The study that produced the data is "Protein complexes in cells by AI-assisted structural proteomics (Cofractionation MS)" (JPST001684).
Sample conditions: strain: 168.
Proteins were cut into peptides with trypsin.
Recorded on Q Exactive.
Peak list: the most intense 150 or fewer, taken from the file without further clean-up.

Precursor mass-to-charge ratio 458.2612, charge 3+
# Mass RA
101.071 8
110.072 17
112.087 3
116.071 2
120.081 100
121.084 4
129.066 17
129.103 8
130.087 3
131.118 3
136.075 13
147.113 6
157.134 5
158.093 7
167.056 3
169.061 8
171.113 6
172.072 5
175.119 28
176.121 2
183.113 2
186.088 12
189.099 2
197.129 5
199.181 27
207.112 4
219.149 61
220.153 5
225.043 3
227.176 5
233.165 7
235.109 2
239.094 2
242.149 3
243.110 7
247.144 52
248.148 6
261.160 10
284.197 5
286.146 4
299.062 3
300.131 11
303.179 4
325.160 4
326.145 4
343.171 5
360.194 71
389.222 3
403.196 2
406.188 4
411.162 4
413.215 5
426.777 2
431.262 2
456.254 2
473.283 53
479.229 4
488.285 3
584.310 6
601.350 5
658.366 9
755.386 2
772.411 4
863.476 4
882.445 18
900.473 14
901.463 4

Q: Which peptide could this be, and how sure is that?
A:
#1 VFLIGANGQIGQR, 0.99

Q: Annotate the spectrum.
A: 101.071 (Imm-Q), 112.087 (Imm-R-17), 120.081 (Imm-F), 121.084 (Imm-F+i), 129.066 (internal GA), 158.093 (y1-17), 171.113 (internal IG), 172.072 (internal NG), 175.119 (y1), 176.121 (y1+i), 186.088 (internal AN), 199.181 (internal LI-28), 219.149 (a2), 220.153 (a2+i), 227.176 (internal LI), 233.165 (internal FL-28), 242.149 (internal QI), 243.110 (internal GAN), 247.144 (b2), 248.148 (b2+i), 261.160 (internal FL), 284.197 (internal LIG), 286.146 (y2-17), 300.131 (internal NGQ), 303.179 (y2), 343.171 (y3-17), 360.194 (y3), 413.215 (internal NGQI), 456.254 (y4-17), 473.283 (y4), 584.310 (y5-17), 601.350 (y5), 658.366 (y6), 755.386 (y7-17), 772.411 (y7), 900.473 (y9)

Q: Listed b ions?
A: b2.

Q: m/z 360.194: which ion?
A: m/z 360.194 is labelled y3, which refers to the last 3 residues (GQR), charge 1+.

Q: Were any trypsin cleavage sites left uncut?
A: None were missed.